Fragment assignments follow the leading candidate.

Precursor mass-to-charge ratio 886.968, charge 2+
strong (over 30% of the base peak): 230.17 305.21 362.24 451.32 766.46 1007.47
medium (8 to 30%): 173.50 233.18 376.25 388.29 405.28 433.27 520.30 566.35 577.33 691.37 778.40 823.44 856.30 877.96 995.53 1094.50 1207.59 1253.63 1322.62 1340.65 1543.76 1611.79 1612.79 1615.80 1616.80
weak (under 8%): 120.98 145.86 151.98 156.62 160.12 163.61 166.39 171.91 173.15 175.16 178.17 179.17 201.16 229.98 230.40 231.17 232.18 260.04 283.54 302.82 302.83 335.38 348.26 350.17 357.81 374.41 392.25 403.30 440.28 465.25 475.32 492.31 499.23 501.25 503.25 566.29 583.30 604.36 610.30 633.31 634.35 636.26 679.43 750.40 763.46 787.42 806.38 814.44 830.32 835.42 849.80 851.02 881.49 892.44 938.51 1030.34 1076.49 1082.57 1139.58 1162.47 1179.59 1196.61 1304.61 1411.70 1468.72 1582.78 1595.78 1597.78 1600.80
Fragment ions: y1 +K[TMTpro] (451.32), y2 +D (566.35), y3 +L (679.43), y4 +S (766.46), y5 +D (881.49), y6 +G (938.51), y7 +G (995.53), y8 +S (1082.57), y9 +G (1139.58), y10 +G (1196.61), y11 +G (1253.63), y12 +S (1340.65), y13 +A (1411.70), b1 +[TMTpro]-G (362.24), b2 +A (433.27), b3 +S (520.30), b4 +G (577.33), b5 +G (634.35), b6 +G (691.37), b7 +S (778.40), b8 +G (835.42), b9 +G (892.44), b10 +D (1007.47), b11 +S (1094.50), b12 +L (1207.59), b13 +D (1322.62), b11-H2O (1076.49), b13-H2O (1304.61), a2 (405.28), a3 (492.31), a7 (750.40), a12 (1179.59), parent-H2O++ (877.96), intact tag (305.21)
What it could be:
  [TMTpro]-GASGGGSGGDSLDK[TMTpro]	0.99
Mods: a TMTpro tag on the N-terminus and a TMTpro tag on K14
Formula: C60[13C]14H123N17[15N]4O28
Bonds covered: 13 of 13
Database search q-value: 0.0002
Neutral mass: 1771.921 Da

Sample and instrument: This sample is of Rattus norvegicus origin. Sample conditions: material: whole brain. Proteolysis: trypsin. Instrument used: Orbitrap Fusion. Fragmentation used: HCD.